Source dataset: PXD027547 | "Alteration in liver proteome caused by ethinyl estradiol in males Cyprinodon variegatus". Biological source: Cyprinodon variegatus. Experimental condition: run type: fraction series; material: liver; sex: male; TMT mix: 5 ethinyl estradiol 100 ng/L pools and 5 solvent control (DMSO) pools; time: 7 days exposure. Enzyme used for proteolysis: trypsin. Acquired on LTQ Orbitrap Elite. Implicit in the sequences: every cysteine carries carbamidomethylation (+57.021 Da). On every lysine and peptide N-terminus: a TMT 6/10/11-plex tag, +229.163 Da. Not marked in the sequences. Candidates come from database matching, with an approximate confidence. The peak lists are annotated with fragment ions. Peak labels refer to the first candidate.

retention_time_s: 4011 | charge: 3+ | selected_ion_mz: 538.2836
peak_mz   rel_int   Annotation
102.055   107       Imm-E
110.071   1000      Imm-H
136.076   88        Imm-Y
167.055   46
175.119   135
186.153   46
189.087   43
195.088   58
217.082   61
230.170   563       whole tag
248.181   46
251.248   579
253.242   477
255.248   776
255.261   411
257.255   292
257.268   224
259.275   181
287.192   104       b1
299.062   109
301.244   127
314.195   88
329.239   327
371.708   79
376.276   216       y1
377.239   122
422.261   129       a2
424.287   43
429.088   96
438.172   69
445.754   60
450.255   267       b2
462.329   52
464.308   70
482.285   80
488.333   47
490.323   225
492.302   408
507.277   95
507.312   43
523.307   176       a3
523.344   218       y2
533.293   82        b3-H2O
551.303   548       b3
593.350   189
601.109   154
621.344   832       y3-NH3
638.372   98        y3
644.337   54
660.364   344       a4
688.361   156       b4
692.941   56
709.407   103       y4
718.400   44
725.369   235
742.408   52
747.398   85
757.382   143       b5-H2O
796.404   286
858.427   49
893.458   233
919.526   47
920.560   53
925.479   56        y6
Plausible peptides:
1. GYTHSEADFK [very high, 99%]
Mods: only the fixed ones; Theoretical neutral mass: 1611.8299 Da; Error: -0.6 ppm; Intensity explained: 43%; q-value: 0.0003